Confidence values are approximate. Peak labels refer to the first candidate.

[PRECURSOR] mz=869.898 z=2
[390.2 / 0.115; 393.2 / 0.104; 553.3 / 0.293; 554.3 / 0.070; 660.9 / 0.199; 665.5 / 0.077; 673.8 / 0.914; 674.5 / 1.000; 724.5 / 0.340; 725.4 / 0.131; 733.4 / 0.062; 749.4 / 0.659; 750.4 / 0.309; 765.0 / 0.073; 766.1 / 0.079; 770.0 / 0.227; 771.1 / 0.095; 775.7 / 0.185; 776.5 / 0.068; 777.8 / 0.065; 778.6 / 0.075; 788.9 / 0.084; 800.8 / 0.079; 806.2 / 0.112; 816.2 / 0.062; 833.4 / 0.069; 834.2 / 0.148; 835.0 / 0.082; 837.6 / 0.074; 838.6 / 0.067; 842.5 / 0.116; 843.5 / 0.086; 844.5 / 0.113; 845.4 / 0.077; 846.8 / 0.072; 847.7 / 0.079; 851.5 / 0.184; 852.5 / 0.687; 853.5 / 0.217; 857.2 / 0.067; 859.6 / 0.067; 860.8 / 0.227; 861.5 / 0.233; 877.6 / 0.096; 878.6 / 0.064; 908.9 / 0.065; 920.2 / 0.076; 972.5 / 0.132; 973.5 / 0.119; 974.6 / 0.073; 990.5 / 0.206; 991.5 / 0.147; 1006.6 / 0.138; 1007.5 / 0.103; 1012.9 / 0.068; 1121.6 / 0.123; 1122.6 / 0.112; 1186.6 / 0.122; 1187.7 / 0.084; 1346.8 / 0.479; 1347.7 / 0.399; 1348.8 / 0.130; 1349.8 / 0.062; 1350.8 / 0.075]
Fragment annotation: 390.2 y3, 553.3 y4, 749.4 y6, 877.6 y7, 1006.6 y8, 1121.6 y9, 1346.8 y11, 673.8 y11++, 724.5 y12++, 806.2 y13++, 393.2 b4, 733.4 b7, 990.5 b9, 1186.6 b11, 859.6 y7-H2O, 844.5 b8-H2O, 972.5 b9-H2O, 554.3 y4 iso1, 750.4 y6 iso1, 878.6 y7 iso1, 991.5 b9 iso1, 1007.5 y8 iso1, 1187.7 b11 iso1, 1347.7 y11 iso1
Interpretation: AGYTPQDEQPVYQSR
ID confidence: 0.99
PTMs: none; Formula: C75H111N21O27; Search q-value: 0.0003; Species: Chlamydomonas reinhardtii; Measured neutral mass: 1737.781 Da; Order taken from the database: A1-G2, P5-Q6, P10-V11, Q13-R15

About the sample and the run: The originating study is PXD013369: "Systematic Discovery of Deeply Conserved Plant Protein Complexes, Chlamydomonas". Sampled organism(s): Chlamydomonas reinhardtii. Conditions of this sample: run type: fraction series; strain: UTEX 2337 (cell wall-less); material: whole cells; extract: nuclear extract (CelLytic PN kit); method: size exclusion fractionation (BioSep-SEC-s4000), Orbitrap Fusion; fraction: 34. Digestion: trypsin. Fragment tolerance: 0.5 m/z.